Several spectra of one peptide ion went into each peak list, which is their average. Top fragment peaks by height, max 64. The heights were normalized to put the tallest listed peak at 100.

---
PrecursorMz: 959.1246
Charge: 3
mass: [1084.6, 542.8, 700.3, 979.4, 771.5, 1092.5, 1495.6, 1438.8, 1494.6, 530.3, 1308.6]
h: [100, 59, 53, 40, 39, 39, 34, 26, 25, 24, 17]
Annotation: 1084.6 y11 | 542.8 y11++ | 979.4 b9 | 771.5 y8 | 1092.5 b10 | 1438.8 y15 | 1494.6 b14 | 530.3 y5 | 1308.6 b12
Assignment: NATTGYEELLSEEGPAEPTDGALQGGLR, probability 0.90
Modifications: none
Formula: C121H191N33O48
Share of listed intensity explained: 81%
Cleavages seen: 8 of 27
From protein: Protein bassoon (Bsn, O88778)
Protein positions: 896-923
Residues whose order the peaks leave open: N1-L9, S11-E12, P15-E17, P18-D20, G21-L23, Q24-R28

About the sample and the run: Sample: Rattus norvegicus. Fragmented by CID. Fragments were measured at unit resolution, so match them within 0.5 m/z.